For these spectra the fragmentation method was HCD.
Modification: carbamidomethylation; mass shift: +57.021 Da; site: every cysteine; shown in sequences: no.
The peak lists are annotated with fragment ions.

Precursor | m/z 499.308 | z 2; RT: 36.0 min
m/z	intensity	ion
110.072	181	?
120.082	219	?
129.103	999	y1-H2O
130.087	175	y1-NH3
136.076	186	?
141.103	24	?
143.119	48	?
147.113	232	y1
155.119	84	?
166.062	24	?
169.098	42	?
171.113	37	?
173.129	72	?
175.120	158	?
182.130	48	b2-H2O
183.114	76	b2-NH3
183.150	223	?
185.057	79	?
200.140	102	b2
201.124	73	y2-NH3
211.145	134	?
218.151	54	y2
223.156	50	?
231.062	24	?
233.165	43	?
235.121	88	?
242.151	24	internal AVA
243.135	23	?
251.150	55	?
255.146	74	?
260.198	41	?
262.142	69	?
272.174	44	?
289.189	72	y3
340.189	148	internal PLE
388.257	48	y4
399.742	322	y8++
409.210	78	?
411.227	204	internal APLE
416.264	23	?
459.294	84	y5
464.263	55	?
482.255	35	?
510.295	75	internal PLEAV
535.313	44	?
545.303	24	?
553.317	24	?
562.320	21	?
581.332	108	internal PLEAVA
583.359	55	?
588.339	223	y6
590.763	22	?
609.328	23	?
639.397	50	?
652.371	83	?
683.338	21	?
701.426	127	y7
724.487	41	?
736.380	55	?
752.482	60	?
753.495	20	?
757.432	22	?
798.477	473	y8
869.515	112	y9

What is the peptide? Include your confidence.
KAPLEAVAAK
Certainty: 99%
Runners-up: none close

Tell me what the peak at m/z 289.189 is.
Identity of m/z 289.189: y3 - the last 3 residues (AAK), charge 1+.